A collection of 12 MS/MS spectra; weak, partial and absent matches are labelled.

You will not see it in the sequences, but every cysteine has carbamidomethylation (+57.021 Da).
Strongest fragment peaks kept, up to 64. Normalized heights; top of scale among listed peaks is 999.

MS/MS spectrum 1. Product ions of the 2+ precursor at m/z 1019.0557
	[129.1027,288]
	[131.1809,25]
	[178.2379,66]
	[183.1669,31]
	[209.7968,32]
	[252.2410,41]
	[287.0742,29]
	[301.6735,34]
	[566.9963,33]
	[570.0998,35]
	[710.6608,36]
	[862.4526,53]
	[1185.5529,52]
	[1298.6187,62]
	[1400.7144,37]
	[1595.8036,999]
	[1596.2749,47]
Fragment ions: 1595.8036: y14+, 1298.6187: y11+, 862.4526: y15++, 1185.5529: y10+
Ranked matches:
* LSIKPVTLESIYGENFAR, 0.60
Measured neutral mass: 2036.097 Da

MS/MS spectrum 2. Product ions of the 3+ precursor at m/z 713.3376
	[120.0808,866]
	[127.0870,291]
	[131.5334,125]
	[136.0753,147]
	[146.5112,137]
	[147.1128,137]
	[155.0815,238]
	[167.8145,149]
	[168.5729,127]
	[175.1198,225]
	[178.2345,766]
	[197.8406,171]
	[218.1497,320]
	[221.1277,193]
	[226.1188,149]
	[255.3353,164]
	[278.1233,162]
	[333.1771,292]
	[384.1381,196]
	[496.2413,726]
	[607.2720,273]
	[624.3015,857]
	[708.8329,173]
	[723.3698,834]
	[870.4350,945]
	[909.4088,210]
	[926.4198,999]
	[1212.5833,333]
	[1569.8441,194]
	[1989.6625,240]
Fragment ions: 926.4198: b8+, 870.4350: y7+, 120.0808: F immonium, 624.3015: y5+, 723.3698: y6+, 496.2413: y4+, 1212.5833: y11+, 218.1497: y2+, 333.1771: y3+, 127.0870: a2+, 607.2720: y5-NH3+, 155.0815: b2+, 226.1188: internal PQ, 136.0753: Y immonium, 147.1128: y1+
Ranked matches:
* GPQLFHMDPSGTFVQYDAK, 0.99
Modified residues: none
Measured neutral mass: 2136.991 Da
Residues the ladder does not order: G1-P2, Q3-D8, P9-T12

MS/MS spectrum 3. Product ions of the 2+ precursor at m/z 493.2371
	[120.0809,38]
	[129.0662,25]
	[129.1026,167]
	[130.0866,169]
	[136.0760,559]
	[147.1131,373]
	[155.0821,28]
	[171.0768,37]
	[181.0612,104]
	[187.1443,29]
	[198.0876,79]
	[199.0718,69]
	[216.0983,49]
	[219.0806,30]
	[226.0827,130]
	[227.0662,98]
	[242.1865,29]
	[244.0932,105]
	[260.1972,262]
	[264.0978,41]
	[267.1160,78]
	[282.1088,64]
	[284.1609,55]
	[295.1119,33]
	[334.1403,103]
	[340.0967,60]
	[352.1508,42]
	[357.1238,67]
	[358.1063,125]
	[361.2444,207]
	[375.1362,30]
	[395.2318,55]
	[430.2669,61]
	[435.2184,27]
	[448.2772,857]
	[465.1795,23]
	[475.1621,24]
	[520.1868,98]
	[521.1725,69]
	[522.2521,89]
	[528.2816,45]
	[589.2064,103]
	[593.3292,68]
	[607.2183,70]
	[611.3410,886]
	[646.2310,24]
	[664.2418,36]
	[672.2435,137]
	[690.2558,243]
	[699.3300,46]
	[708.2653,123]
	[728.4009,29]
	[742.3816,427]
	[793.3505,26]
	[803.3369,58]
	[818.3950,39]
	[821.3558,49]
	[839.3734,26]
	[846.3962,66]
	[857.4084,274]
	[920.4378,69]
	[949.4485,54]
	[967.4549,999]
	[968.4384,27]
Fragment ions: 611.3410: y5+, 448.2772: y4+, 136.0760: Y immonium, 742.3816: y6+, 147.1131: y1+, 857.4084: y7+, 260.1972: y2+, 361.2444: y3+, 130.0866: y1-NH3+, 129.1026: y1-H2O+, 226.0827: b2-H2O+, 358.1063: b3-NH3+, 708.2653: b6-H2O+, 244.0932: b2+, 334.1403: internal YST-H2O, 520.1868: b4-H2O+, 227.0662: b2-NH3+, 267.1160: internal MY-CO, 607.2183: b5-H2O+, 521.1725: b4-NH3+, 593.3292: y5-H2O+, 357.1238: b3-H2O+, 430.2669: y4-H2O+, 821.3558: b7-H2O+, 216.0983: a2+, 352.1508: internal YST, 295.1119: internal MY, 375.1362: b3+, 242.1865: y2-H2O+
Ranked matches:
* QDMYSTLK, 0.99
Modified residues: none
Measured neutral mass: 984.460 Da
Residues the ladder does not order: none

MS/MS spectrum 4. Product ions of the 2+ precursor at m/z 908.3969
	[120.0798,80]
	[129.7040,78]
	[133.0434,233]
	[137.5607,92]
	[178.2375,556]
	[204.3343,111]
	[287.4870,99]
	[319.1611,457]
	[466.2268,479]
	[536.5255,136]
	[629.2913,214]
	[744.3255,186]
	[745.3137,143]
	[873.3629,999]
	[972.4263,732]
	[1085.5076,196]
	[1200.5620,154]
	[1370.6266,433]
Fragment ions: 873.3629: y7+, 972.4263: y8+, 466.2268: y4+, 319.1611: y3+, 1370.6266: y12+, 133.0434: C(cam) immonium, 629.2913: y5+, 1085.5076: y9+, 744.3255: y6+, 120.0798: F immonium
Ranked matches:
* ADVCGNNLVEDYFGDK, 0.99
Modified residues: only the fixed ones
Measured neutral mass: 1814.779 Da
Residues the ladder does not order: A1-C4, G5-N7, G14-K16

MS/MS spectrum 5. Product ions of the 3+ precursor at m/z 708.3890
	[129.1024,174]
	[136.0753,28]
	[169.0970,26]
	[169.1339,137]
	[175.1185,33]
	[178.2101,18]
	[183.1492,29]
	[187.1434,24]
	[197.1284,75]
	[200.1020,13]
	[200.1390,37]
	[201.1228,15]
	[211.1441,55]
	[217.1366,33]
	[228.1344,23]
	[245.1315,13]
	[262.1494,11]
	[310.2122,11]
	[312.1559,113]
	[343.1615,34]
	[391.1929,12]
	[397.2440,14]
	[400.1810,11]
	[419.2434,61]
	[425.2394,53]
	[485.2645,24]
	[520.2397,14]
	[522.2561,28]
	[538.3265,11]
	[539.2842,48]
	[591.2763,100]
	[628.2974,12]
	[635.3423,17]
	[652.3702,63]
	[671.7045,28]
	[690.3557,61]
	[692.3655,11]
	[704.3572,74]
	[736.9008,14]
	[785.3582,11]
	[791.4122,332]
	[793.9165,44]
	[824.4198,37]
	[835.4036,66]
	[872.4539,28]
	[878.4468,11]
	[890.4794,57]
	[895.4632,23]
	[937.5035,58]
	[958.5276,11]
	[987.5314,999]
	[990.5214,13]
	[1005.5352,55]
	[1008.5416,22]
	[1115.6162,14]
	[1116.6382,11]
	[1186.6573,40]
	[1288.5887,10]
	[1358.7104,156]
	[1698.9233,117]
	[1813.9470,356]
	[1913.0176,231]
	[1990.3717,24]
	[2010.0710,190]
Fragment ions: 987.5314: y9+, 1813.9470: y17+, 791.4122: y7+, 1913.0176: y18+, 2010.0710: y19+, 1358.7104: y13+, 169.1339: internal PV-CO, 1698.9233: y16+, 312.1559: internal PVD, 197.1284: internal PV, 652.3702: b6+, 419.2434: y3+, 690.3557: y6+, 937.5035: b9+, 890.4794: y8+, 1005.5352: y19++, 211.1441: b2+, 425.2394: b4+, 539.2842: internal PVDIN, 1186.6573: y11+, 200.1390: internal AK, 343.1615: internal DIN, 217.1366: internal MI-CO, 175.1185: y1+, 183.1492: a2+, 872.4539: y8-H2O+, 485.2645: y9-H2O++, 228.1344: internal IN, 1008.5416: b10+, 635.3423: b6-NH3+, 201.1228: internal VT, 736.9008: b15-H2O++, 1115.6162: y10+, 397.2440: a4+, 990.5214: b10-H2O+, 245.1315: internal MI, 310.2122: b3+, 538.3265: b5+, 400.1810: internal NLGD
Ranked matches:
* IPVDINLGDAKPVTGVDMIR, 0.99
Modified residues: none
Measured neutral mass: 2122.145 Da
Residues the ladder does not order: G8-D9, G15-D17, M18-I19

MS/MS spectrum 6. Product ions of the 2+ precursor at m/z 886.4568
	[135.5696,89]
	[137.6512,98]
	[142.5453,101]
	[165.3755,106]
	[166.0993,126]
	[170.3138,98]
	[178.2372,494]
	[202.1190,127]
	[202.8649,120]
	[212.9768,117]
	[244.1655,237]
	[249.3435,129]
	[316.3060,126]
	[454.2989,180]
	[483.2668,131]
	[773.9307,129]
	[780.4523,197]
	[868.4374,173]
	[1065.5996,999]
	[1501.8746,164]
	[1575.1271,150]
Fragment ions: 1065.5996: y10+, 244.1655: y2+, 780.4523: y7+, 454.2989: y4+, 202.1190: a2+
Ranked matches:
* QTTTTSSPTSPTQPIPK, 0.90
Modified residues: none
Measured neutral mass: 1770.899 Da
Residues the ladder does not order: Q1-S7, P8-S10, P11-Q13, P14-I15, P16-K17

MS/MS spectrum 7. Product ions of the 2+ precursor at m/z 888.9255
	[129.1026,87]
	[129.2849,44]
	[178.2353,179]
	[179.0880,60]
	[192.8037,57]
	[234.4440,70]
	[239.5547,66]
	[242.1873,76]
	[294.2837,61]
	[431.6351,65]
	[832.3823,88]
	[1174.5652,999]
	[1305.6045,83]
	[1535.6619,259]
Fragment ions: 1174.5652: y11+, 1535.6619: y14+, 832.3823: y15++, 1305.6045: y12+, 242.1873: b2+
Ranked matches:
* IKDDMPTSSDAEIQAR, 0.90
Modified residues: none
Measured neutral mass: 1775.836 Da
Residues the ladder does not order: P6-R16

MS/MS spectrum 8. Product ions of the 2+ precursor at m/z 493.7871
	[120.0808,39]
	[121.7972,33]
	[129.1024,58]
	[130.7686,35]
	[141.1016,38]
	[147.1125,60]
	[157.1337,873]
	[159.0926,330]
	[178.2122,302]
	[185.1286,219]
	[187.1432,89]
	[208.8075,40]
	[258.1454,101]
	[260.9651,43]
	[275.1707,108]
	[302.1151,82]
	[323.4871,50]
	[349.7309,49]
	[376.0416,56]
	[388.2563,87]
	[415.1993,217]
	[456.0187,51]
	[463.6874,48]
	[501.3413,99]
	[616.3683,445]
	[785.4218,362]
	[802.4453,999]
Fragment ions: 802.4453: y6+, 157.1337: a2+, 616.3683: y5+, 785.4218: y6-NH3+, 159.0926: W immonium, 185.1286: b2+, 415.1993: internal LWD, 275.1707: y2+, 258.1454: y2-NH3+, 501.3413: y4+, 388.2563: y3+, 302.1151: internal WD, 147.1125: y1+, 129.1024: y1-H2O+
Ranked matches:
* ALWDLLQK, 0.99
Modified residues: none
Measured neutral mass: 985.560 Da
Residues the ladder does not order: A1-L2

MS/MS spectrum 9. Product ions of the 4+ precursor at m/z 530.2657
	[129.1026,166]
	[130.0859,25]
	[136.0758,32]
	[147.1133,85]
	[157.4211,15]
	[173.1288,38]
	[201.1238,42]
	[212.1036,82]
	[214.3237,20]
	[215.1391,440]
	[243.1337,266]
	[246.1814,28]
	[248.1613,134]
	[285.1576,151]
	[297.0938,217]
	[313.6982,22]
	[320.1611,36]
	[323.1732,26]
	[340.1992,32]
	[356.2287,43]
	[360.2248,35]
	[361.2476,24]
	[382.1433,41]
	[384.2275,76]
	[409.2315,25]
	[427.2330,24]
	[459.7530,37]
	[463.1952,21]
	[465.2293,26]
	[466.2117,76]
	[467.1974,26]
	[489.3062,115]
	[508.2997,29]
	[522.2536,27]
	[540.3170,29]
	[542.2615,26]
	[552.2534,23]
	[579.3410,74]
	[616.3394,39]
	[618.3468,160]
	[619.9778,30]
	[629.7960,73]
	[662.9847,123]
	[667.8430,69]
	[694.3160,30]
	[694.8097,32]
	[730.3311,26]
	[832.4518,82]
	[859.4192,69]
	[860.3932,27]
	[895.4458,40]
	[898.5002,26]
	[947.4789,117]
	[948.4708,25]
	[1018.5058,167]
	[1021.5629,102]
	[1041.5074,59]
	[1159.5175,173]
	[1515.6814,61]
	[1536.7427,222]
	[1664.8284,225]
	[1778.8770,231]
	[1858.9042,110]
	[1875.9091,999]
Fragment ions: 1875.9091: y18+, 215.1391: a2+, 243.1337: b2+, 1778.8770: y17+, 1664.8284: y16+, 1536.7427: y15+, 1018.5058: y10+, 129.1026: y1-H2O+, 618.3468: y6+, 248.1613: y2+, 947.4789: y9+, 489.3062: y5+, 1858.9042: y18-NH3+, 147.1133: y1+, 212.1036: internal PN, 832.4518: y8+, 667.8430: y13++, 340.1992: internal PNK, 465.2293: y9-H2O++, 542.2615: b10-NH3++, 130.0859: y1-NH3+, 361.2476: y3+, 427.2330: internal PNKS
Ranked matches:
* IEPNKSDGMKADDVEGALTK, 0.99
Modified residues: none
Measured neutral mass: 2117.034 Da
Residues the ladder does not order: I1-E2, S6-D7, G8-K10, D13-V14, G16-A17

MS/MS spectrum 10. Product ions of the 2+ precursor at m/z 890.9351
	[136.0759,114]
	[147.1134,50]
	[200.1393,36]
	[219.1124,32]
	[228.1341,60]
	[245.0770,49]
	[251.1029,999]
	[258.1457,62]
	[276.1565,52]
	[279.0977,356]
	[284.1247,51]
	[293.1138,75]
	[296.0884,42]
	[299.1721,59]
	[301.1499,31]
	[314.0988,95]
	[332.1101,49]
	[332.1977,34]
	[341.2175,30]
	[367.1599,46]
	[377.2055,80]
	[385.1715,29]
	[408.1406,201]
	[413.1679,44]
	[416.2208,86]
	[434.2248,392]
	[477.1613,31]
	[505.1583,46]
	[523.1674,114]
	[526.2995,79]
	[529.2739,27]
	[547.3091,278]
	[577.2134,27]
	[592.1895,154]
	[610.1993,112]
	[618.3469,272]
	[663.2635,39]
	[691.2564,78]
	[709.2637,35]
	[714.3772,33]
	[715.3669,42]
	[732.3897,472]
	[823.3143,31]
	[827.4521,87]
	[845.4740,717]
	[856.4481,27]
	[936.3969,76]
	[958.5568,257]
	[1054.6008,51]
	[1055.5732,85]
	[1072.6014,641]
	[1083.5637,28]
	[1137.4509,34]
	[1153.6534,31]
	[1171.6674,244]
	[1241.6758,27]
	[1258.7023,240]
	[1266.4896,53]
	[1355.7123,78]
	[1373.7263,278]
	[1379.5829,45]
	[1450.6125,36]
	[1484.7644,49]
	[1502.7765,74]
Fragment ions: 251.1029: a2+, 845.4740: y8+, 1072.6014: y10+, 732.3897: y7+, 434.2248: y4+, 279.0977: b2+, 547.3091: y5+, 1373.7263: y13+, 618.3469: y6+, 958.5568: y9+, 1171.6674: y11+, 1258.7023: y12+, 408.1406: b3+, 592.1895: b5-H2O+, 136.0759: Y immonium, 523.1674: b4+, 610.1993: b5+, 314.0988: internal EDS-H2O, 1055.5732: y10-NH3+, 377.2055: y3+, 1355.7123: y13-H2O+, 691.2564: b6-H2O+, 936.3969: b8+, 293.1138: internal YE, 1502.7765: y14+, 258.1457: y2-H2O+, 228.1341: internal NI, 299.1721: internal LNA, 276.1565: y2+, 147.1134: y1+, 332.1101: internal EDS, 245.0770: internal ED, 1484.7644: y14-H2O+, 505.1583: b4-H2O+, 715.3669: y7-NH3+, 200.1393: internal NI-CO, 709.2637: b6+, 714.3772: y7-H2O+, 1153.6534: y11-H2O+, 301.1499: internal SVN, 823.3143: b7+, 341.2175: internal NIL, 1241.6758: y12-NH3+
Ranked matches:
* DYEDSVNILNALGTEK, 0.99
Modified residues: none
Measured neutral mass: 1779.856 Da
Residues the ladder does not order: D1-Y2

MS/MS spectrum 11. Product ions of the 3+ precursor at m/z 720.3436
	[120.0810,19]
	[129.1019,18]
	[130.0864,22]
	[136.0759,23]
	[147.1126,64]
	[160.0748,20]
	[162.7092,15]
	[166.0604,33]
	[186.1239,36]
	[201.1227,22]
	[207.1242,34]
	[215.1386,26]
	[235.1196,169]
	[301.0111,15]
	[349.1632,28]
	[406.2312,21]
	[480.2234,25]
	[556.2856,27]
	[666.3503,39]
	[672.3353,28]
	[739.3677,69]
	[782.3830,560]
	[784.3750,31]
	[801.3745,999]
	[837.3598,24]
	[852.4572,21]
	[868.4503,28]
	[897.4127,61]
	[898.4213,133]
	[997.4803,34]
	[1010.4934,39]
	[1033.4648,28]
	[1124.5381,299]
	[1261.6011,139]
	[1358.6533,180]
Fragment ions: 801.3745: b7+, 782.3830: y6+, 1124.5381: y9+, 1358.6533: y11+, 235.1196: internal PH, 1261.6011: y10+, 898.4213: b8+, 897.4127: y7+, 1010.4934: y8+, 207.1242: internal PH-CO, 349.1632: internal PHN, 556.2856: y4+, 215.1386: a2+, 480.2234: internal HNID, 136.0759: Y immonium, 120.0810: F immonium
Ranked matches:
* ELRDTADPHNIDPEAYFR, 0.90
Modified residues: none
Measured neutral mass: 2158.009 Da
Residues the ladder does not order: E1-D7, P13-E14, A15-R18

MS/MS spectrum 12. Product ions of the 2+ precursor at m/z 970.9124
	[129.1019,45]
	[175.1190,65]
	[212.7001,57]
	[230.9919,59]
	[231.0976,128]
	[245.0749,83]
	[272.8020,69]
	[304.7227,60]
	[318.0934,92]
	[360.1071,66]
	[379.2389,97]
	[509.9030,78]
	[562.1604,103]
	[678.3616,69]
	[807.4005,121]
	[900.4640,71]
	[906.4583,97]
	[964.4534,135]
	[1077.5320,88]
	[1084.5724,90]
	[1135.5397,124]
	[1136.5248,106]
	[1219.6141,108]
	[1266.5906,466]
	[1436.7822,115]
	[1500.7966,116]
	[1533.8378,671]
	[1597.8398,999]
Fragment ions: 1266.5906: y10+, 1135.5397: y9+, 807.4005: y6+, 562.1604: b5+, 906.4583: y7+, 318.0934: b3+, 678.3616: y5+, 360.1071: internal DDE, 175.1190: y1+
Ranked matches:
* SDDEDIMNDVEFLNER, 0.99
Modified residues: none
Measured neutral mass: 1939.810 Da
Residues the ladder does not order: S1-D3, E4-D5, N8-D9, F12-E15

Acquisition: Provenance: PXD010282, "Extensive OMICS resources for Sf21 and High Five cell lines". Species listed for the study: Spodoptera frugiperda and Trichoplusia ni. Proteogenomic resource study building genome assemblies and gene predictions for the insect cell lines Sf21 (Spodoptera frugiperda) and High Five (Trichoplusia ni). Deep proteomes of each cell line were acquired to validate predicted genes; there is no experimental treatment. The digestion used trypsin. The peak lists were processed by MaxQuant, which moves fragments of known charge to their 1+ m/z.